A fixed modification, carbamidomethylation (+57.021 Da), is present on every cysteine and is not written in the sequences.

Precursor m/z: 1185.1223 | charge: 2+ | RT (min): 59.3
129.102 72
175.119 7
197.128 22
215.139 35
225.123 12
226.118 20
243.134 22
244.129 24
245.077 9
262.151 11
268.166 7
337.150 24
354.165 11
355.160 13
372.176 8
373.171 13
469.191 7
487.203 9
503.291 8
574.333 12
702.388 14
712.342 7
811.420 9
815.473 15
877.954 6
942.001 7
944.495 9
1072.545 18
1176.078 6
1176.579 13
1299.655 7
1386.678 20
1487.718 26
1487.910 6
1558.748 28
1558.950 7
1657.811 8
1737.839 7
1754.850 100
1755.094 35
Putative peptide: EIEDKPVATSNIQELQAQISR
Confidence: 99%
Alternative assignments: none close
Mods: none
Elemental formula: C100H169N29O37
Calculated monoisotopic mass: 2368.2234 Da
Precursor mass error: +2.8 ppm
From protein: Nesprin-1 (SYNE1, Q8NF91)
Protein positions: 5760-5780
Organism: Homo sapiens
Order taken from the database: E1-I2, K5-V7, A8-E14, Q18-I19
Peaks accounted for:
129.102 72 none
175.119 7 y1+
197.128 22 none
215.139 35 a2+
225.123 12 b2-H2O+
226.118 20 none
243.134 22 b2+
244.129 24 none
245.077 9 none
262.151 11 y2+
268.166 7 int. PVA
337.150 24 none
354.165 11 b3-H2O+
355.160 13 int. EDK-H2O
372.176 8 b3+
373.171 13 int. EDK
469.191 7 b4-H2O+
487.203 9 b4+
503.291 8 y4+
574.333 12 y5+
702.388 14 y6+
712.342 7 none
811.420 9 b7+
815.473 15 y7+
877.954 6 none
942.001 7 none
944.495 9 none
1072.545 18 none
1176.078 6 none
1176.579 13 none
1299.655 7 none
1386.678 20 none
1487.718 26 none
1487.910 6 none
1558.748 28 none
1558.950 7 none
1657.811 8 none
1737.839 7 none
1754.850 100 none
1755.094 35 none

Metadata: Material from Homo sapiens was analysed. Recorded for this sample: clinical group: histologically normal; time: adult; material: ovary; extract: basic reversed-phase peptide fractionation; method: basic reversed-phase fractionation, LTQ Orbitrap Elite; fraction: 07. For digestion, trypsin was used. Fragmented by HCD.